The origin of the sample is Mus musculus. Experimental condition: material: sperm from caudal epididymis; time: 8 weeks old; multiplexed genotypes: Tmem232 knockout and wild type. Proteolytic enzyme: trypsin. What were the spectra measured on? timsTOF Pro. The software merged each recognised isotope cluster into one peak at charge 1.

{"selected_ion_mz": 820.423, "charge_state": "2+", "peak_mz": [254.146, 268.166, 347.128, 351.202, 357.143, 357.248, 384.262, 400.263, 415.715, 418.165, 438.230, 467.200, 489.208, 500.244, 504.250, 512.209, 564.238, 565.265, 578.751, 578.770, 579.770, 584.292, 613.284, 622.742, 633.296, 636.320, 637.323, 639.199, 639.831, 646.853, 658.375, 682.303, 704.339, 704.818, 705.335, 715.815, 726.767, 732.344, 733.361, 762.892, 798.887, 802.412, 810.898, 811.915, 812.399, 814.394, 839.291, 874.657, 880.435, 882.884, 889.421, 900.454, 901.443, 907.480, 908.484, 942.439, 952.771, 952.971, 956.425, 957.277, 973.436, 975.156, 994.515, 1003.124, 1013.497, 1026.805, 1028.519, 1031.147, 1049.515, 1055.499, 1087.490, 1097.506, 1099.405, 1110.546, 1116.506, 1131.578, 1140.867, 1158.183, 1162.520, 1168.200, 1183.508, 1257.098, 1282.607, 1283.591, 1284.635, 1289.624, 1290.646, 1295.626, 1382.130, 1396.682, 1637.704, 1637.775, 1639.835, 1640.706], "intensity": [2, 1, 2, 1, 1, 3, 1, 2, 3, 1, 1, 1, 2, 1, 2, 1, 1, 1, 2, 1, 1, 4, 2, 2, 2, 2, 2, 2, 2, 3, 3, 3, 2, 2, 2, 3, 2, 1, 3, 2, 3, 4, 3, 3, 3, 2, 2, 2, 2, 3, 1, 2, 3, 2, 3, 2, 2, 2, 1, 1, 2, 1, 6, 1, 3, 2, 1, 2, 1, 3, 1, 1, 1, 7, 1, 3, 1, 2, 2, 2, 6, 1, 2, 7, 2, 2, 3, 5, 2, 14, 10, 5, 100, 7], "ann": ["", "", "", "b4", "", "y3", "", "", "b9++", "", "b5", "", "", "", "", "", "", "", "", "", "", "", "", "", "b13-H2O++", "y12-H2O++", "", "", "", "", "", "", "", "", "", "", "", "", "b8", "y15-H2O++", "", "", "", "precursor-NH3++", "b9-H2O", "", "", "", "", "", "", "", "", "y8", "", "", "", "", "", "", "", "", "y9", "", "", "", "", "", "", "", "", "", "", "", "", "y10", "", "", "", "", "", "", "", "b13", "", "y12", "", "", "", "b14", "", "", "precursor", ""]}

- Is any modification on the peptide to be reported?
  Yes - carbamidomethylation on C10.

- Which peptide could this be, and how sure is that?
  PGPVSAHSPC(+57.02)GHVLPK, 0.99